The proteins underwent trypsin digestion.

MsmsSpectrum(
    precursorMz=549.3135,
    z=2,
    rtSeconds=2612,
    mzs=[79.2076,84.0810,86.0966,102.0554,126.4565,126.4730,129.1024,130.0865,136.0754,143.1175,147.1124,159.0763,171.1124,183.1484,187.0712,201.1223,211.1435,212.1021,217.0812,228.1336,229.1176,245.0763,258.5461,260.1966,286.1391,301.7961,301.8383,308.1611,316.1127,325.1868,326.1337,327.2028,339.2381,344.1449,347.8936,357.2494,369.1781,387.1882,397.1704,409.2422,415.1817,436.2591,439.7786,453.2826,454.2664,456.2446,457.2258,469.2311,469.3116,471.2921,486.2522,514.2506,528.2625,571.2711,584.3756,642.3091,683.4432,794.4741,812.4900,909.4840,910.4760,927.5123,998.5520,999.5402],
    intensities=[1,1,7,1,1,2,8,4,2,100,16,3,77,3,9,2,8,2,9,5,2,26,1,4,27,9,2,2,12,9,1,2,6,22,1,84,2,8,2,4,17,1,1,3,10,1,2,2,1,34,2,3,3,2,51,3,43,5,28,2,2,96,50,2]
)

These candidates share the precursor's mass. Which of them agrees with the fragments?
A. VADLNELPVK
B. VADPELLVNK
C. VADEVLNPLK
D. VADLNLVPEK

Answer: C, VADEVLNPLK.

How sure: almost certain
Interpreted peaks:
* 143.1175 = a2
* 927.5123 = y8
* 357.2494 = y3
* 171.1124 = b2
* 584.3756 = y5
* 998.5520 = y9
* 683.4432 = y6
* 471.2921 = y4
* 812.4900 = y7
* 286.1391 = b3
* 245.0763 = int DE
* 344.1449 = int DEV
* 415.1817 = b4
* 147.1124 = y1
* 316.1127 = int ADE
* 454.2664 = y4-NH3
* 187.0712 = int AD
* 217.0812 = int DE-CO
* 325.1868 = int LNP
* 387.1882 = a4
* 211.1435 = int PL
* 129.1024 = y1-H2O
* 86.0966 = imm L/I
* 339.2381 = y3-H2O
* 228.1336 = int LN
* 794.4741 = y7-H2O
* 130.0865 = y1-NH3
* 260.1966 = y2
* 159.0763 = int AD-CO
* 453.2826 = y4-H2O
* 183.1484 = int PL-CO
* 514.2506 = b5
* 229.1176 = int EV
* 397.1704 = b4-H2O
* 201.1223 = int EV-CO
* 486.2522 = a5
* 457.2258 = int DEVL
* 327.2028 = int VLN
* 212.1021 = int NP
* 456.2446 = int EVLN
* 326.1337 = int DEV-H2O
* 84.0810 = imm K-NH3
* 102.0554 = imm E